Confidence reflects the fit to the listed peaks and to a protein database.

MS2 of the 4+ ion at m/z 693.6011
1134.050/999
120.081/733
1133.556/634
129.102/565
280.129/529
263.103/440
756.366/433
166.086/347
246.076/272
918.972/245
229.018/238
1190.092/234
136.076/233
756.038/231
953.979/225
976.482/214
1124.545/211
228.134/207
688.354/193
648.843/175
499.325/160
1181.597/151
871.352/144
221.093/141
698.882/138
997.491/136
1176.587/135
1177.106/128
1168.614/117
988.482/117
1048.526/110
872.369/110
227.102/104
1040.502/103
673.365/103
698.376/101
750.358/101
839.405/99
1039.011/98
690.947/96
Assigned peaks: y1 = 166.09; y2 = 280.13; b2++ = 129.10; b4 = 499.33; b11 = 1168.61; b12++ = 648.84; b13++ = 698.38; b18++ = 953.98; b19++ = 997.49; b22++ = 1133.56; b22+++ = 756.04; b23++ = 1190.09; y2-NH3 = 263.10; b19-H2O++ = 988.48; b20-H2O++ = 1039.01; b22-H2O++ = 1124.55; EP internal = 227.10; QV internal = 228.13; imm. F = 120.08; b13++ iso1 = 698.88; b22+++ iso1 = 756.37; b22++ iso1 = 1134.05
Peptide matches:
1. KKIEPELDGSAQVTSHDASTNGLINF (confidence 90%)
Modifications: none
Chemical formula: C119H191N33O43
Theoretical neutral mass: 2770.3774 Da
Precursor error: -0.7 ppm
Intensity explained: 71%
Bonds covered: 11 of 25
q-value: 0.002
Protein: Glucose-6-phosphate isomerase (GPI, P06744)
Position in protein: 523-548
Organism: Homo sapiens
Observed mass: 2770.375 Da
Specificity: one end was not made by the enzyme

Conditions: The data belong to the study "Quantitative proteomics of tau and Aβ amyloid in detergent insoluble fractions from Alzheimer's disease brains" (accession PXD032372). The sample is from Homo sapiens. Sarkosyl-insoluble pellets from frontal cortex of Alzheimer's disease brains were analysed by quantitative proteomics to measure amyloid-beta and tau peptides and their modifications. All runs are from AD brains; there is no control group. Sample details: material: frontal cortex; clinical group: Alzheimer's disease. Proteolysis: Lys-N. The mass spectrometer used was Orbitrap Eclipse, with HCD as the fragmentation method.